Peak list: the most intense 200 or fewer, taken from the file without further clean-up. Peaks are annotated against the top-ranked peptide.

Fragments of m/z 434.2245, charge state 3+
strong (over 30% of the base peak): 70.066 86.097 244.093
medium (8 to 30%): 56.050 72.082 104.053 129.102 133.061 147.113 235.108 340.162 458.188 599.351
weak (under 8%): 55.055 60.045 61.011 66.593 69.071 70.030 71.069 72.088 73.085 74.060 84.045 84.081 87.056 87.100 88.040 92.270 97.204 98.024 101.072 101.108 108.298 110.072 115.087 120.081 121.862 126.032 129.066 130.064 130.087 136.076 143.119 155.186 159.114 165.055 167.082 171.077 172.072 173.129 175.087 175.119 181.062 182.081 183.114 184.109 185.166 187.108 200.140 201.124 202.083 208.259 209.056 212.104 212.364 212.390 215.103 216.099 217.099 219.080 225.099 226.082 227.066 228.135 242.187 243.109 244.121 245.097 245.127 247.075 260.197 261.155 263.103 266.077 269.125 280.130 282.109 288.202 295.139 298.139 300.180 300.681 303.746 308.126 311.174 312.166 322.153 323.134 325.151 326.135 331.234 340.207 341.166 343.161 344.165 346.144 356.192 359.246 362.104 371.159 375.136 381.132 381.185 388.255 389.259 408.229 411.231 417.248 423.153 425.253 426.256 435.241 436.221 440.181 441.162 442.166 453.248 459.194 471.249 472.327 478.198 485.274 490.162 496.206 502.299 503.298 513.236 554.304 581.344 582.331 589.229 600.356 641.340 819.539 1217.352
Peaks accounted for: y1 +K 147.113; y1 2+ 74.060; y2 +I 260.197; y3 +A 331.234; y4 +G 388.255; y5 +N 502.299; y6 +P 599.351; y6 2+ 300.180; b2 +DQ 244.093; b3 +V 343.161; b4 +D 458.188; b5 +M 589.229; y1-H2O 129.102; y1-NH3 130.087; y2-H2O 242.187; y5-NH3 485.274; y6-NH3 582.331; b2-H2O 226.082; b2-NH3 227.066; b3-H2O 325.151; b3-NH3 326.135; b4-H2O 440.181; b4-NH3 441.162; a1 88.040; a2 216.099; internal GA 129.066; internal NG 172.072; internal PN-CO 184.109; internal VD-CO 187.108; internal QV-CO 200.140; internal PN 212.104; internal VD 215.103; internal DM-CO 219.080; internal QV 228.135; internal NGA 243.109; internal DM 247.075; internal PNG 269.125; internal PNGA 340.162; internal VDM 346.144; internal NGAI 356.192; internal PNGAI 453.248; imm P 70.066; imm V 72.082; imm Q-NH3 84.045; imm K-NH3 84.081; imm L/I 86.097; imm N 87.056; imm Q 101.072; imm K 101.108; imm M 104.053; imm P iso1 71.069; imm V iso1 73.085; imm L/I iso1 87.100; b2 iso1 245.097; y6 2+ iso1 300.681; internal PNGA iso1 341.166; b3 iso1 344.165; y4 iso1 389.259; b4-NH3 iso1 442.166; b4 iso1 459.194; y5 iso1 503.298; y6 iso1 600.356
Ranking:
1) DQVDMLPNGAIK: 0.99
PTMs: none
Formula: C55H93N15O19S
Monoisotopic mass: 1299.6493 Da
Mass error: +1.8 ppm
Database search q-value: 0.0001
Order not fixed by the main ion series: D1-Q2

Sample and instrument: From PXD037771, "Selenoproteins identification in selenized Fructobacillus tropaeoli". The sample analysed here came from Fructobacillus tropaeoli. Sample conditions: strain: CRL 2034; material: cell-free extract; medium: MRSf; time: 24 h growth; extract: size-exclusion chromatography selenium peak fraction, trypsin digest. Proteins were digested with trypsin. Precursors were fragmented using HCD; instrument: Q Exactive HF.